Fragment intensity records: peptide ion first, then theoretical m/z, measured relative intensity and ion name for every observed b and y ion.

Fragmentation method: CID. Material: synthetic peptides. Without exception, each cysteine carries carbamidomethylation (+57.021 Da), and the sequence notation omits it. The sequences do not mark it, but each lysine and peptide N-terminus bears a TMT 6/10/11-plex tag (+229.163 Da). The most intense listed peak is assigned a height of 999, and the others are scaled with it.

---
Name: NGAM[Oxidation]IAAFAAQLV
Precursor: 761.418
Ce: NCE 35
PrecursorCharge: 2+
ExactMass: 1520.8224
Mz: [648.372,874.465,1021.534,501.303,719.409,732.391,1092.571,1163.608,803.428]
relInt: [999,999,999,500,500,500,500,500,250]
assignment: ["y6","b7","b8","y5","y7","b5","b9","b10","b6"]

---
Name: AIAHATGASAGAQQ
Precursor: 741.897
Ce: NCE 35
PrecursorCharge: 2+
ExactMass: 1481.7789
Mz: [668.862,604.833,569.314,922.531,1208.658,561.263,693.424,622.387,426.250,794.472,1009.563,1080.600,689.321,485.328,505.285,461.769,540.804,632.300,474.231,414.291,790.369,851.494,1137.621,301.207,403.194,861.406,998.465,1069.502,275.135,346.172,1182.586,1336.717,499.736,591.797]
relInt: [999,430,310,240,180,170,160,140,90,90,90,90,80,70,70,60,60,60,50,40,40,40,40,30,30,30,30,30,20,20,20,20,10,10]
assignment: ["b13++","b12++","b11++","b8","b12","y6","b5","b4","b7++","b6","b9","b10","y8","b3","b9++","b8++","b10++","y7","y5","b2","y9","b7","b11","b1","y4","y10","y11","y12","y2","y3","y13","b13","y11++","y13++"]

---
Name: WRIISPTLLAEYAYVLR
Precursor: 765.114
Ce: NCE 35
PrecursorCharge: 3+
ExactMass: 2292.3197
Mz: [655.413,598.871,690.932,984.515,913.478,784.435,755.453,872.503,836.985,621.372,1097.599,954.035,542.329,656.369,550.335,1083.651,1196.735,1003.569,748.411,885.551,939.546,1060.111,1210.683,387.271,443.279,798.519,286.679,1309.819,1311.731,288.203,343.221,399.763,416.250,491.805,572.351,685.435,704.895,861.495,1408.783,1509.899,492.761,549.303,804.953,982.604,1380.856,1495.816]
relInt: [999,839,779,729,509,480,400,380,310,270,250,220,190,190,170,140,130,120,90,60,60,60,50,40,40,40,30,30,30,20,20,20,20,20,20,20,20,20,20,20,10,10,10,10,10,10]
assignment: ["b9++","b8++","b10++","y8","y7","y6","b11++","b13++","b12++","y5","y9","b14++","b7++","y11++","y4","b7","b8","b15++","y13++","b5","y16++","b16++","y10","y3","b5++","b4","b2++","b9","y11","y2","b3++","b4++","b1","b6++","b2","b3","y12++","y15++","y12","b11","y8++","y9++","y14++","b6","b10","y13"]

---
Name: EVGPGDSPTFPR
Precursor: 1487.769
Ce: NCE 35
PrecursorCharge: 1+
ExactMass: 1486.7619
Mz: [704.373,1129.564,784.404,1216.605,617.341,871.436,1030.495,973.474,1069.536,1313.657,669.377]
relInt: [999,230,160,80,40,40,40,30,30,30,10]
assignment: ["y6","y11","b6","b10","y5","b7","y10","y9","b9","b11","b5"]

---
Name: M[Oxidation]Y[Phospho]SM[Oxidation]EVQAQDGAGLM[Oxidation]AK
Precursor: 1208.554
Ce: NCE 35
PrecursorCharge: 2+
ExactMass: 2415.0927
Mz: [892.512,1524.595,1135.598,1082.414,764.454,1007.539,1334.694,1281.509,1409.568,447.313,594.348,1433.762,1652.653,983.345,376.276,707.432,835.491,854.303,1562.805,1822.759,620.235,1020.454,1581.616,1709.675,1796.872]
relInt: [999,579,370,220,140,110,110,90,90,80,70,70,70,60,50,40,30,30,30,30,20,20,20,20,10]
assignment: ["y7","b10","y9","b6","y5","y8","y11","b8","b9","y2","y3","y12","b12","b5","y1","y4","y6","b4","y13","b14","b2","y16++","b11","b13","y15"]

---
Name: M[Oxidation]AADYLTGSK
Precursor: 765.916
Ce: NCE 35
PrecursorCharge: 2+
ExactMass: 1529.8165
Mz: [734.461,897.524,634.307,520.329,621.377]
relInt: [999,40,20,10,10]
assignment: ["y5","y6","b4","y3","y4"]

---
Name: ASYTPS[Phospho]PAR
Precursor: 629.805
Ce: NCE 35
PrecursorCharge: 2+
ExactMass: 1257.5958
Mz: [343.209,652.350,607.260,551.303,510.207,1084.491,916.401,301.207,388.239,479.705,304.134,255.607,708.308,749.403,871.371,958.403,246.156,354.657,436.189,1013.454]
relInt: [999,869,779,250,120,110,80,70,70,70,50,40,30,30,30,30,10,10,10,10]
assignment: ["y3","b4","y5","b3","y4","b8","b6","b1","b2","y8++","y5++","y4++","y6","b5","y7","y8","y2","y6++","y7++","b7"]

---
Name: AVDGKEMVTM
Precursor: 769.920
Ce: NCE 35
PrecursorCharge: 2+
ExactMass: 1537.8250
Mz: [644.870,515.303,1024.537,595.336,695.394,529.816,1139.564,301.207,400.276,1238.632,465.295,572.324,1058.625,1189.665,251.106,929.582,967.515,1288.734]
relInt: [999,889,739,430,300,240,110,100,80,70,50,20,20,20,10,10,10,10]
assignment: ["b8++","b3","y7","b7++","b9++","b6++","y8","b1","b2","y9","b5++","b4","b6","b7","y2","b5","y6","b8"]